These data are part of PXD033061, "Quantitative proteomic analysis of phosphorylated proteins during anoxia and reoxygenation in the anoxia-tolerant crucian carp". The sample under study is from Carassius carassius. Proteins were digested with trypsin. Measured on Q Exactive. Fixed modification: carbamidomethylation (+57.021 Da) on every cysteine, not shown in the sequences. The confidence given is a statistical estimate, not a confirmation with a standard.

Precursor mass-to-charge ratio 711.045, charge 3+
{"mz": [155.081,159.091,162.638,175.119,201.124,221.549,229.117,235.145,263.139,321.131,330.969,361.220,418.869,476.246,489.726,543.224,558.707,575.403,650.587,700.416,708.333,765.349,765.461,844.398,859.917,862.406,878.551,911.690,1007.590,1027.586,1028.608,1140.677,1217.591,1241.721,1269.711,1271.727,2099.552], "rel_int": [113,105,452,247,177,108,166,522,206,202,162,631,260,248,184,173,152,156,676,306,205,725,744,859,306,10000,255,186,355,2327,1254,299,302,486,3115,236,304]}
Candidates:
1. YVPRAILVDLEPGTMDSVR (confidence 0.65)
2. YVPRALLVDLEPGTMDSVR (confidence 0.30)
Leucine and isoleucine cannot be told apart here.
Matched peaks (best match): 155.081 [internal PG], 175.119 [y1+], 201.124 [internal DL-CO], 229.117 [internal DL], 235.145 [a2+], 263.139 [b2+], 361.220 [y3+], 476.246 [y4+], 700.416 [b6+], 708.333 [y6+], 765.349 [y7+], 844.398 [y8-H2O+], 862.406 [y8+], 1027.586 [b9+], 1140.677 [b10+], 1241.721 [a11+], 1269.711 [b11+]